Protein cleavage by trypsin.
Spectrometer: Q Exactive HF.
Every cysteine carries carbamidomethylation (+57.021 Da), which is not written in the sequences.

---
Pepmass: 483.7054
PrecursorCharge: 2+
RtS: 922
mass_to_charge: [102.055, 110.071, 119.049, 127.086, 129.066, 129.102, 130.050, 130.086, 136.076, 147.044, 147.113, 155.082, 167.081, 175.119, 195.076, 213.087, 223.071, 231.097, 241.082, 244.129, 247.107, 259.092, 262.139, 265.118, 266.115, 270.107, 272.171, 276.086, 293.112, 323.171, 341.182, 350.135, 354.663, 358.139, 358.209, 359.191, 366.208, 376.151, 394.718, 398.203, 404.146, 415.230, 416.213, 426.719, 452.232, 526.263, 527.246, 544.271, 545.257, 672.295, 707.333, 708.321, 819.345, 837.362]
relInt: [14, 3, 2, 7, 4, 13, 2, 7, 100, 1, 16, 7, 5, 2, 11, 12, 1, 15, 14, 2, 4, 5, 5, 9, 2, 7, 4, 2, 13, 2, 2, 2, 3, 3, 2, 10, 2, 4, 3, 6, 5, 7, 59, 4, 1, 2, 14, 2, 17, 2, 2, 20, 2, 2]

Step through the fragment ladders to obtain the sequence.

The precursor is at m/z 483.7054, its charge is 2+, and its neutral mass is 965.396 Da.

y ions read from the C-terminal end; the starting point is water plus a proton (19.018):
y1 147.113: +128.095 = K
y2 262.139: +115.026 = a gap consistent with D
y3 359.191: +97.052 = P
y4 416.213: +57.022 = G
y5 545.257: +129.044 = E
y6 708.321: +163.064 = Y
y7 837.362: +129.041 = E
Between the last y ion and the whole peptide (MH+): 129.04 = E

These singly charged ions give only part of the sequence: EEYEGP(115.026 Da)K.

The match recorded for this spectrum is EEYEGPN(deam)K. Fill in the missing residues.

N(deam) weighs 115.027, for the gap of 115.026.
Its calculated mass is 965.398 Da, and the precursor gives 965.396.

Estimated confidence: confident, 99%
Peak assignments: y1 147.113; y2 262.139; y3 359.191; y4 416.213; y5 545.257; y6 708.321; y6^2 354.663; y7 837.362; b2 259.092; y1-H2O 129.102; y1-NH3 130.086; y2-H2O 244.129; y3-H2O 341.182; y4-H2O 398.203; y5-H2O 527.246; y7-H2O 819.345; b2-H2O 241.082; b3-H2O 404.146; a1 102.055; a2 231.097; int(GP-CO) 127.086; int(GP) 155.082; int(PN(deam)) 213.087; int(EY-CO) 265.118; int(GPN(deam)) 270.107; int(EY) 293.112; int(YEG) 350.135; imm Y 136.076